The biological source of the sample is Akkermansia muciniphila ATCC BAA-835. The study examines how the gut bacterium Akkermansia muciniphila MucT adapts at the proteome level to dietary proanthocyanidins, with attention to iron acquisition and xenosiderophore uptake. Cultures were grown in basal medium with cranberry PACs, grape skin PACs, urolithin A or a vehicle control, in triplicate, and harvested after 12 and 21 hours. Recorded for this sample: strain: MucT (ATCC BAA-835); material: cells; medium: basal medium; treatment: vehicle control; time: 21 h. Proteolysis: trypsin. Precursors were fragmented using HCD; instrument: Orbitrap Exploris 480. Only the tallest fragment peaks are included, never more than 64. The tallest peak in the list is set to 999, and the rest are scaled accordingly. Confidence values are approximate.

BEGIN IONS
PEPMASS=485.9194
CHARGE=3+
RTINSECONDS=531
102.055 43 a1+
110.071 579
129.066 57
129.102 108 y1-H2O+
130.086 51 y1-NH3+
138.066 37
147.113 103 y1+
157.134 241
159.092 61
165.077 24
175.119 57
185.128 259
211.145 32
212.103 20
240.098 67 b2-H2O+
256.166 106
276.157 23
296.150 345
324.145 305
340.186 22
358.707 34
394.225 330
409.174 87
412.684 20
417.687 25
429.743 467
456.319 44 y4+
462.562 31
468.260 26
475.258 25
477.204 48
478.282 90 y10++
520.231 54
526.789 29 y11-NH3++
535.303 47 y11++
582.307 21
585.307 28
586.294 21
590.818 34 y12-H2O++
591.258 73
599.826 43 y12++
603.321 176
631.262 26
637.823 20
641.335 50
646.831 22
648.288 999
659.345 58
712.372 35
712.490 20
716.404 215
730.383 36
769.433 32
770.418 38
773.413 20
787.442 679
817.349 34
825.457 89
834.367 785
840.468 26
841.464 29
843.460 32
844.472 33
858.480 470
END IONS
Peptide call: EQENGGEGAKPLVK (90%)
Modified residues: none; Molecular formula: C61H102N18O23; Monoisotopic mass: 1454.7365 Da; Error: -0.1 ppm; Backbone bonds with an ion: 5 of 13; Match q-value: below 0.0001; Protein match: FtsX-like permease family protein (Amuc_0334, B2UMW7); Neutral mass: 1454.736 Da
Looks chimeric with: IAALQRGDK (2+, m/z 486.29): 185.128 b2+ | 256.166 b3+ | 475.258 y4+ | 603.321 y5+ | 716.404 y6+ | 787.442 y7+ | 825.457 b8+ | 858.480 y8+